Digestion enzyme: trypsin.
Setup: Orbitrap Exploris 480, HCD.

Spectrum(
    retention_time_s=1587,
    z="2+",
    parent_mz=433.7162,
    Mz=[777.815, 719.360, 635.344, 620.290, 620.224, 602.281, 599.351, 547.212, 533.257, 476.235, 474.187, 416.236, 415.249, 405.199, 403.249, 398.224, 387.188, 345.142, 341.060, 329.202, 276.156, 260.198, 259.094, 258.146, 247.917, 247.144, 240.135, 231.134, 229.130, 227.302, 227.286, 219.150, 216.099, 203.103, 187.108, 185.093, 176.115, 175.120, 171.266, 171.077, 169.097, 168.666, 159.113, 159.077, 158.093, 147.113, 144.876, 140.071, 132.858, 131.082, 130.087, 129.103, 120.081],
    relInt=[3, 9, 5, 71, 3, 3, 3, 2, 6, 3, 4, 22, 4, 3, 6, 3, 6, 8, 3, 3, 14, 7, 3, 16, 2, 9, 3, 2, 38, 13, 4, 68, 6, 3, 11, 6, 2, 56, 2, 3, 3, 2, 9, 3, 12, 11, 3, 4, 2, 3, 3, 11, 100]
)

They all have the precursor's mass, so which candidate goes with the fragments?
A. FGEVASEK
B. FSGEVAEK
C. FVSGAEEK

FVSGAEEK, choice C. Matching the b and y ions to the spectrum gives 3 for A, 3 for B and 8 for C.

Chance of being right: 99%
Fragment assignments: y1 +K at 147.11, y2 +E at 276.16, y3 +E at 405.20, y4 +A at 476.24, y5 +G at 533.26, y6 +S at 620.29, y7 +V at 719.36, b2 +FV at 247.14, y1-H2O at 129.10, y1-NH3 at 130.09, y2-H2O at 258.15, y3-H2O at 387.19, y6-H2O at 602.28, a2 at 219.15, internal-VS-CO at 159.11, internal-VS-H2O at 169.10, internal-VS at 187.11, internal-SGA at 216.10, internal-EE at 259.09, internal-SGAE at 345.14, immonium F at 120.08